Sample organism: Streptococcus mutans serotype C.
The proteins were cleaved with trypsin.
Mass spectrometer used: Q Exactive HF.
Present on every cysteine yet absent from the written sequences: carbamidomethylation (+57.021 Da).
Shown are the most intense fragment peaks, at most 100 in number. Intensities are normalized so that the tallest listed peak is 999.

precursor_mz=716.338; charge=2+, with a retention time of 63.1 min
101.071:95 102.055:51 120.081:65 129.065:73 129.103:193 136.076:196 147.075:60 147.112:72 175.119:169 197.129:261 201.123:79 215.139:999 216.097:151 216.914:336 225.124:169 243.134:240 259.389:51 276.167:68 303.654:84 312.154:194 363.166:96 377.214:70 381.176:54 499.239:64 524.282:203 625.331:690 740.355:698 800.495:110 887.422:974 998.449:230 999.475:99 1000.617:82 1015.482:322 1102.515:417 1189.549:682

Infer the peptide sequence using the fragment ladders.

The precursor appears at m/z 716.338 with charge 2+; its neutral mass is 1430.661 Da.

Series: y; read from: C-terminus; start: water plus a proton (19.018):
y1 175.119: +156.101 = R
y2 276.167: +101.048 = T
y3 377.214: +101.047 = T
y4 524.282: +147.068 = F
y5 625.331: +101.049 = T
y6 740.355: +115.024 = D
y7 887.422: +147.067 = F
y8 1015.482: +128.060 = Q
y9 1102.515: +87.033 = S
y10 1189.549: +87.034 = S
What is left from the last y ion to MH+: 242.12 = a gap (could be E + L/I, or K + N, or N + Q, in either order)

From these steps alone: <gap 242.12>SSQFDTFTTR.

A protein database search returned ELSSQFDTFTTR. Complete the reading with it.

- EL: calculated 242.127, observed 242.12
Total: 1430.668 Da calculated, 1430.661 Da from the precursor.

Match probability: 99%
Fragment matches: imm(Q) = 101.071, a1 = 102.055, imm(F) = 120.081, y1 = 175.119, internal LS = 201.123, a2 = 215.139, internal SQ = 216.097, b2-H2O = 225.124, b2 = 243.134, y2 = 276.167, b3-H2O = 312.154, internal SQF = 363.166, y3 = 377.214, y8-H2O^2 = 499.239, y4 = 524.282, y5 = 625.331, y6 = 740.355, y7 = 887.422, y8-NH3 = 998.449, y8 = 1015.482, y9 = 1102.515, y10 = 1189.549